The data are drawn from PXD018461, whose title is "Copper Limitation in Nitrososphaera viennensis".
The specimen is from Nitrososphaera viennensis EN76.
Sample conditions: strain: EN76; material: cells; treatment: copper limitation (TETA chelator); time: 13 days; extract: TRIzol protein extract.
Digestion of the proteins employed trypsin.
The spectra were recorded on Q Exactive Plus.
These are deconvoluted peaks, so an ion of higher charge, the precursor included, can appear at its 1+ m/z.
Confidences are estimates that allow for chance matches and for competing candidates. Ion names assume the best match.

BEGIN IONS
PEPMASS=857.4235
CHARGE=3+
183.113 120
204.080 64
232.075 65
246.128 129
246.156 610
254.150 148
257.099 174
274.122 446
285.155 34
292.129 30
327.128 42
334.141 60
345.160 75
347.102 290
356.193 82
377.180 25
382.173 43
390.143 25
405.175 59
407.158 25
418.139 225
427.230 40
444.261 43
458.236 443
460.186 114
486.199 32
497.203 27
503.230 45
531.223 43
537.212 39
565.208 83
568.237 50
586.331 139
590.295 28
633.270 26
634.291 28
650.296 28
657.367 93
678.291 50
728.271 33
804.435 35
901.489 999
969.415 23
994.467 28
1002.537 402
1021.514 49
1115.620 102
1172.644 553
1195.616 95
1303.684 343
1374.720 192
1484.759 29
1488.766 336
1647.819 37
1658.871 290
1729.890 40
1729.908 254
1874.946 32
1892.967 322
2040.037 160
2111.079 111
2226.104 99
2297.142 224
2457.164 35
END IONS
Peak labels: 246.156 y2 +AR, 458.236 y4 +PD, 586.331 y5 +K, 657.367 y6 +A, 804.435 y7 +F, 901.489 y8 +P, 1002.537 y9 +T, 1115.620 y10 +L, 1172.644 y11 +G, 1303.684 y12 +M, 1374.720 y13 +A, 1488.766 y14 +N, 1658.871 y16 +GL, 1729.908 y17 +A, 1892.967 y18 +Y, 2040.037 y19 +F, 2111.079 y20 +A, 2226.104 y21 +D, 2297.142 y22 +A, 2457.164 y23 +C(cam), 274.122 b2 +IC(cam), 345.160 b3 +A, 460.186 b4 +D, 531.223 b5 +A, 678.291 b6 +F, 969.415 b9 +YAG, 285.155 y5-NH3^2+, 1874.946 y18-H2O, 246.128 a2, 503.230 a5, 650.296 a6, 204.080 int C(cam)A-CO, 232.075 int C(cam)A, 292.129 int YAG, 334.141 int DAF, 347.102 int C(cam)AD, 356.193 int AGLN, 382.173 int AFY, 405.175 int ADAF, 418.139 int C(cam)ADA, 444.261 int PFAK, 497.203 int DAFY
Putative peptide: IC(cam)ADAFYAGLNAMGLTPFAKPDAR, 99%
Modified residues: carbamidomethylation on C2
Theoretical neutral mass: 2569.2458 Da
Precursor mass error: +1.1 ppm
Intensity explained: 87%
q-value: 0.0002
Observed mass: 2569.249 Da
Order not shown by the fragments: P21-D22, A23-R24